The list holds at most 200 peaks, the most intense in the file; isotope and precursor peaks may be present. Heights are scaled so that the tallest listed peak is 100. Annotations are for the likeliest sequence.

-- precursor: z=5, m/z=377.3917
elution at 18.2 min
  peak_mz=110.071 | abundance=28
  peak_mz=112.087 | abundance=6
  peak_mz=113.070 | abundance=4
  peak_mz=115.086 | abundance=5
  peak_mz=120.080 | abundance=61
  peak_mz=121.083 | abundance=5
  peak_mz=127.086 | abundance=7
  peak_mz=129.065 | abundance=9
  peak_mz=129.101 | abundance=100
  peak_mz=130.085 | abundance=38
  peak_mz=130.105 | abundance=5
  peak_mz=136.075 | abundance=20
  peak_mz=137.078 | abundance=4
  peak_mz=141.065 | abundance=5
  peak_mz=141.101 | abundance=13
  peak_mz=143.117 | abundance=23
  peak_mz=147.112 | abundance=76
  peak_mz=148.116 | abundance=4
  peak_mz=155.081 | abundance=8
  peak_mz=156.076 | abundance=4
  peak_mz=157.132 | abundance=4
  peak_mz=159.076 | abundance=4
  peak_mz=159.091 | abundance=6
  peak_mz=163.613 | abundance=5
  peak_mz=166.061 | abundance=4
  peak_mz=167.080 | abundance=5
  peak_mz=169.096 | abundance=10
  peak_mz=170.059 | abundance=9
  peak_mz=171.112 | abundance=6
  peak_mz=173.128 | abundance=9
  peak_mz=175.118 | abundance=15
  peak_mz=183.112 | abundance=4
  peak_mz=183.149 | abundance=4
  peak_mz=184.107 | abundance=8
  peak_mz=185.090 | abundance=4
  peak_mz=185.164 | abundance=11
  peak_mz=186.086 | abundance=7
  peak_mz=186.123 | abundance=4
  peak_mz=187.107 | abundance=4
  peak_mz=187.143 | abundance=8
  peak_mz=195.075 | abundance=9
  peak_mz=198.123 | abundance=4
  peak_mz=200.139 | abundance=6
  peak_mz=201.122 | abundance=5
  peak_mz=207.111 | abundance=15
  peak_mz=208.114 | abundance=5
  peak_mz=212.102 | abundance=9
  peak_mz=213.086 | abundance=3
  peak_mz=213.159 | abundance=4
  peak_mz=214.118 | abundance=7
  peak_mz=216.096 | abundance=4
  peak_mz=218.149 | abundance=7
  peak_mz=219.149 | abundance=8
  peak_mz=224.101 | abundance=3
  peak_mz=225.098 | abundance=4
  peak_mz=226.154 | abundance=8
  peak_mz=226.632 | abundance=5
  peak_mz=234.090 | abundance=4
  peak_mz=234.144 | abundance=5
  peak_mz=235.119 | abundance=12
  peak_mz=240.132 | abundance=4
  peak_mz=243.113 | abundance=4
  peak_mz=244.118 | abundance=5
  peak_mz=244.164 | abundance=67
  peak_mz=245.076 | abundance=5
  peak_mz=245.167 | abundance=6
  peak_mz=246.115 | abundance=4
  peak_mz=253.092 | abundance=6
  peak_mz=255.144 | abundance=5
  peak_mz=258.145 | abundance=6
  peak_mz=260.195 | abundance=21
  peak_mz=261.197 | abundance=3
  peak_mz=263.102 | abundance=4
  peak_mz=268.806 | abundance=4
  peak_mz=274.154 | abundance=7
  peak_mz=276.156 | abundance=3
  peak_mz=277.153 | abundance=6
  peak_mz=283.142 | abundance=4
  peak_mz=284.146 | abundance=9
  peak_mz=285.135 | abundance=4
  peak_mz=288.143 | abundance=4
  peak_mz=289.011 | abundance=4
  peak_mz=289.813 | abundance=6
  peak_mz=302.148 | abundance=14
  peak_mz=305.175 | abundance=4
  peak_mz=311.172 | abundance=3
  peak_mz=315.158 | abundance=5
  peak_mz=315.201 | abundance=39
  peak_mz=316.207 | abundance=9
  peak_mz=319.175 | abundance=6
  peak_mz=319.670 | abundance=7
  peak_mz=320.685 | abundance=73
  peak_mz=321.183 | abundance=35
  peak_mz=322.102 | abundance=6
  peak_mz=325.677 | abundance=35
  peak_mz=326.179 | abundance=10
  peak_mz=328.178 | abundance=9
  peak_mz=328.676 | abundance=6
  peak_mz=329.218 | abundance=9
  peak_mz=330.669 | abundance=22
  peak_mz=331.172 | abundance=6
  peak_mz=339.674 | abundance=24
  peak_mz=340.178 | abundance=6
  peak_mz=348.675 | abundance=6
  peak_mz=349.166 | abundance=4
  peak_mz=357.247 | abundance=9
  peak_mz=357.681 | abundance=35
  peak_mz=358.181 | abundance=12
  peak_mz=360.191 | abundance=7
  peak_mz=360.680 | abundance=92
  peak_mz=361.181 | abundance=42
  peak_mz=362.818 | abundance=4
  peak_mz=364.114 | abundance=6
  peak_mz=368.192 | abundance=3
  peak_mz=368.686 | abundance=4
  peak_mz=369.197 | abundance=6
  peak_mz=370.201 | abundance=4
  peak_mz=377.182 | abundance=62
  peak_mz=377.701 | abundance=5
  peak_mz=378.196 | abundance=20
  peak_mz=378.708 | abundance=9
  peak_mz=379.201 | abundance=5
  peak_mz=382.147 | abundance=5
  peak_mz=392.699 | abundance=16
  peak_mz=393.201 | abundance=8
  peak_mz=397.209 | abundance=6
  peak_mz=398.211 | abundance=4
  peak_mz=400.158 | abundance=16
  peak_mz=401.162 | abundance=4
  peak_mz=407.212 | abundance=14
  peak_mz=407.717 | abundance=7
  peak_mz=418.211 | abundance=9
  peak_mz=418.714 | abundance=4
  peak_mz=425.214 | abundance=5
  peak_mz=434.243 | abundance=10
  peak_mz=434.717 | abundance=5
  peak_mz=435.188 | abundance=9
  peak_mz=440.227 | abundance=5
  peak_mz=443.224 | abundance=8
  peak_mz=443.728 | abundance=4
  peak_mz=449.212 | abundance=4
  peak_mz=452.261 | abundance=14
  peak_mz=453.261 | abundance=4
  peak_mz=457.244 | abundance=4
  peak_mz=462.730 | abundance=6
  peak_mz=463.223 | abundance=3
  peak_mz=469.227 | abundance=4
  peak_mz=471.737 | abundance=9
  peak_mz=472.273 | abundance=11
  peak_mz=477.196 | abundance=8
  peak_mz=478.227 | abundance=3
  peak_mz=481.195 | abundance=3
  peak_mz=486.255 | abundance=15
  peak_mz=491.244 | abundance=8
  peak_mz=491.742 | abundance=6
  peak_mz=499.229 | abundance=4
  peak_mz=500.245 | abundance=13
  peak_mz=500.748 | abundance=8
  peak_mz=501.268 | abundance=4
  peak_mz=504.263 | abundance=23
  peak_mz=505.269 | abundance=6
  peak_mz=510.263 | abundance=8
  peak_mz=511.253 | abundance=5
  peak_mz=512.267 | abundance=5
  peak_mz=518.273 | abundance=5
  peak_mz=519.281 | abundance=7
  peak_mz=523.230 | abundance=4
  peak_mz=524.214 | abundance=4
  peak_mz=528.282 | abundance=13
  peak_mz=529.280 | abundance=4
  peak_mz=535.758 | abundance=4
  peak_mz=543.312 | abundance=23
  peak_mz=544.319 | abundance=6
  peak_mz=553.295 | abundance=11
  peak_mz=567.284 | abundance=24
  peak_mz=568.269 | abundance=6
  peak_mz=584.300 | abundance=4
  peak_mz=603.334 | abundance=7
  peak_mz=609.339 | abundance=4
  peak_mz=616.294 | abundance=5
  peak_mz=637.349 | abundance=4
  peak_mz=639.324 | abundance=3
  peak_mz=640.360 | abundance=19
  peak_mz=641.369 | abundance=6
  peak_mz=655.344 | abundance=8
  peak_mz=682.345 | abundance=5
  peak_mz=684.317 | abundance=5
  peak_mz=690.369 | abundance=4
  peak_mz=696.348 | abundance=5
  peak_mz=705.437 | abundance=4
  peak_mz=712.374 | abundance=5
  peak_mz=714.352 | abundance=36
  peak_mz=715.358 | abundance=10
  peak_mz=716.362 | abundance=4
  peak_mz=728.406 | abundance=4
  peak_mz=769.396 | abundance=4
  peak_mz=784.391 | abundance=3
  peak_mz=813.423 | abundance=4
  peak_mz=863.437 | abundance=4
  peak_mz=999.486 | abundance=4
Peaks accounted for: 147.112 = y1 +K, 218.149 = y2 +A, 315.201 = y3 +P, 452.261 = y4 +H, 226.632 = y4 2+, 567.284 = y5 +D, 284.146 = y5 2+, 714.352 = y6 +F, 357.681 = y6 2+, 813.423 = y7 +V, 407.212 = y7 2+, 655.344 = b6, 328.178 = b6 2+, 784.391 = b7 +E, 392.699 = b7 2+, 443.224 = b8 2+ +T, 471.737 = b9 2+ +G, 999.486 = b10 +G, 500.245 = b10 2+, 535.758 = b11 2+ +A, 129.101 = y1-H2O, 130.085 = y1-NH3, 200.139 = y2-H2O, 201.122 = y2-NH3, 696.348 = y6-H2O, 348.675 = y6-H2O 2+, 349.166 = y6-NH3 2+, 255.144 = b5-NH3 2+, 319.175 = b6-H2O 2+, 319.670 = b6-NH3 2+, 462.730 = b9-H2O 2+, 463.223 = b9-NH3 2+, 491.244 = b10-H2O 2+, 186.086 = int. GGA, 216.096 = int. TGG, 398.211 = int. RGPS, 400.158 = int. FDH, 499.229 = int. VFDH, 110.071 = imm. H, 112.087 = imm. R-NH3, 120.080 = imm. F, 121.083 = imm. F M+1, 130.105 = y1-H2O M+1, 148.116 = y1 M+1, 316.207 = y3 M+1, 328.676 = b6 2+ M+1, 358.181 = y6 2+ M+1, 393.201 = b7 2+ M+1, 401.162 = int. FDH M+1, 407.717 = y7 2+ M+1, 443.728 = b8 2+ M+1, 453.261 = y4 M+1, 491.742 = b10-H2O 2+ M+1, 500.748 = b10 2+ M+1, 715.358 = y6 M+1, 716.362 = y6 M+2
Peptide: KRGPSEETGGAVFDHPAK (prob. 0.99)
Elemental formula: C81H127N25O27 | Calculated monoisotopic mass: 1881.9333 Da | Bond coverage: 12 of 17 | Protein: Cyclin-T1 (CCNT1, O60563) | Residues: 573-590 | Neutral mass: 1881.922 Da | Order taken from the database: K1-E6
Probably co-isolated: NPADLPK, 2+, precursor 377.71. Ions: 212.102 = b2, 244.164 = y2, 357.247 = y3, 472.273 = y4, 543.312 = y5, 640.360 = y6

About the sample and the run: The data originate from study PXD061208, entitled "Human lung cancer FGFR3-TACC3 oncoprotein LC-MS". The biological source of the sample is Homo sapiens. The study looks for interaction partners that may mediate oncogenesis driven by the FGFR3-TACC3 fusion in lung cancer. FLAG immunoprecipitates from A549 cells expressing FGFR3 or one of two FGFR3-TACC3 fusion variants (FTS, FTL) were analysed by label-free quantitative proteomics. Conditions of this sample: strain: A549; material: cell lysate immunoprecipitate; extract: anti-FLAG immunoprecipitation. The proteins had been digested by trypsin. The fragmentation method was HCD, and the measurements were made on Orbitrap Exploris 480.